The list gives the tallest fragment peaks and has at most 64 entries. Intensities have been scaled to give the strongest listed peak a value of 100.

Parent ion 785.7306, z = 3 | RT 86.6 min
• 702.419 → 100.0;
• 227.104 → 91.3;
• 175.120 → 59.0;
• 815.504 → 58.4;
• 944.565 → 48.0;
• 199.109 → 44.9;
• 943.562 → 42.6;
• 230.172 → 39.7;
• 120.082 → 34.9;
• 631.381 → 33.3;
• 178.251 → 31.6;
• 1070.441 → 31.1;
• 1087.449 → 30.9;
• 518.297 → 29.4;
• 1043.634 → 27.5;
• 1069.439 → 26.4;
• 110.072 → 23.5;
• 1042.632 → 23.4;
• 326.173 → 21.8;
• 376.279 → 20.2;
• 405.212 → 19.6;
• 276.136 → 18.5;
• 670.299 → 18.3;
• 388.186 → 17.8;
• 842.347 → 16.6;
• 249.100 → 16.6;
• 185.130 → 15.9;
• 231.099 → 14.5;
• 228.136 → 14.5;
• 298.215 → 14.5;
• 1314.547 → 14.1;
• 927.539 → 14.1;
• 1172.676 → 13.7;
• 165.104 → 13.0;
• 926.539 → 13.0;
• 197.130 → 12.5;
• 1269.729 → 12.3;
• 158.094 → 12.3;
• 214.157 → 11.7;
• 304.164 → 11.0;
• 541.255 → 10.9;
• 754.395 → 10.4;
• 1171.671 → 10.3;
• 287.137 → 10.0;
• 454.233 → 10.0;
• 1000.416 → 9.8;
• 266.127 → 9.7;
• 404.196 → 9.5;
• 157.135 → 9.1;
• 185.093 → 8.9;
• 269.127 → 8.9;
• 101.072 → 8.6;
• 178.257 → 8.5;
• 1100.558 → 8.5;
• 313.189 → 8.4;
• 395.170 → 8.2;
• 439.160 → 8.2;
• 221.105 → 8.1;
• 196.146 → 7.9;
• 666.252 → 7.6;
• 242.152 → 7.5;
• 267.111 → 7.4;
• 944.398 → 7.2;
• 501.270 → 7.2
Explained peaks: y1 +R at 175.120 | y2 +E at 304.164 | y3 +T at 405.212 | y4 +L at 518.297 | y5 +L at 631.381 | y6 +A at 702.419 | y7 +I at 815.504 | y8 +Q at 943.562 | y9 +V at 1042.632 | y10 +E at 1171.671 | b2 +FQ at 276.136 | b3 +Q at 404.196 | b4 +H at 541.255 | b5 +E at 670.299 | b7 +GD at 842.347 | b9 +TG at 1000.416 | b10 +S at 1087.449 | y1-NH3 at 158.094 | y2-NH3 at 287.137 | y3-NH3 at 388.186 | y4-NH3 at 501.270 | y8-NH3 at 926.539 | b10-H2O at 1069.439 | int. IA-CO at 157.135 | int. SP at 185.093 | int. IA at 185.130 | int. PE-CO at 199.109 | int. QI-CO at 214.157 | int. PE at 227.104 | int. VQ at 228.136 | int. TE at 231.099 | int. QI at 242.152 | int. HE-H2O at 249.100 | int. QH at 266.127 | int. HE at 267.111 | int. IAL at 298.215 | int. QIA at 313.189 | int. PEV at 326.173 | int. QHE at 395.170 | int. HEGD at 439.160 | int. PEVQ at 454.233 | Imm-Q at 101.072 | Imm-H at 110.072 | Imm-F at 120.082 | y8-NH3 iso1 at 927.539 | y8 iso1 at 944.565 | y9 iso1 at 1043.634 | b10-H2O iso1 at 1070.441 | y10 iso1 at 1172.676
Likeliest peptide: FQQHEGDTGSPEVQIALLTER (prob. 99%)
PTMs: none
Molecular formula: C101H159N29O36
Mass error: +8.4 ppm
Intensity explained: 84%
Bond coverage: 17 of 20
Source protein: Small ribosomal subunit protein uS15 (rpsO, Q24UJ1)
Residues: 14-34
Protein's organism: Desulfitobacterium hafniense
Measured neutral mass: 2354.170 Da
Order taken from the database: F1-Q2, G6-D7, T8-G9

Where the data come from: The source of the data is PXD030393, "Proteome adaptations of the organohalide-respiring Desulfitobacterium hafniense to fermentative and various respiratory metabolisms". Derived from Desulfitobacterium hafniense DCB-2. Cleaved with trypsin. The peptide ions were fragmented by HCD; the mass spectrometer was Orbitrap Fusion Lumos.